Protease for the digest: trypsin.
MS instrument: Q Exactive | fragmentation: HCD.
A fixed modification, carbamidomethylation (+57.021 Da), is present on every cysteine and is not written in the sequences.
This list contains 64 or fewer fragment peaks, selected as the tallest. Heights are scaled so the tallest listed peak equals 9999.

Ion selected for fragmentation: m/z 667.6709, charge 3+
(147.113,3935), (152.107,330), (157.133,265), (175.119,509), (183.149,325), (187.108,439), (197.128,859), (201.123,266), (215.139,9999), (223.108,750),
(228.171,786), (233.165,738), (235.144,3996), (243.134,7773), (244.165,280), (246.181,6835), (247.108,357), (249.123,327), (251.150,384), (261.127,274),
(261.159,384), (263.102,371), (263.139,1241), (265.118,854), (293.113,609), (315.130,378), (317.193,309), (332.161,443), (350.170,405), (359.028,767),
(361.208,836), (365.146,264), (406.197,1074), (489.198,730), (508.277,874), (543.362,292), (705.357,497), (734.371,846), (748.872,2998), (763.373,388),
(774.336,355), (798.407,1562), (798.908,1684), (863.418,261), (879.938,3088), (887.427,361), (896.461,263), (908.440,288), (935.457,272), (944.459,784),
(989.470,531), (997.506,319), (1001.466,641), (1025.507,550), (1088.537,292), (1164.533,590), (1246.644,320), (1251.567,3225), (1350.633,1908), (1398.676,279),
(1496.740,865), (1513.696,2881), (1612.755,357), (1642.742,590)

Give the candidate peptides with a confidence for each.
LEYVSYNLREPEFDVK [99%]

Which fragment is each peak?
  147.113 y1
  246.181 y2
  361.208 y3
  508.277 y4
  734.371 y6
  863.418 y7
  1246.644 y10
  705.357 y11^2+
  1496.740 y12
  748.872 y12^2+
  798.407 y13^2+
  879.938 y14^2+
  944.459 y15^2+
  243.134 b2
  406.197 b3
  228.171 y2-H2O
  935.457 y15-H2O^2+
  215.139 a2
  187.108 internal-VS
  235.144 internal-YV-CO
  263.102 internal-FD
  263.139 internal-YV
  265.118 internal-EY-CO
  293.113 internal-EY
  332.161 internal-YVS-H2O
  350.170 internal-YVS
  365.146 internal-SYN
  489.198 internal-PEFD
  798.908 y13^2+ M+1

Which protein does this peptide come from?
DNA-directed RNA polymerase subunit beta (rpoB, B6ENR3), residues 68 to 83.

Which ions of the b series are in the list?
b2 and b3.

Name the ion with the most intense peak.
m/z 215.139 is labelled a2, which refers to the first 2 residues (LE), charge 1+, minus CO.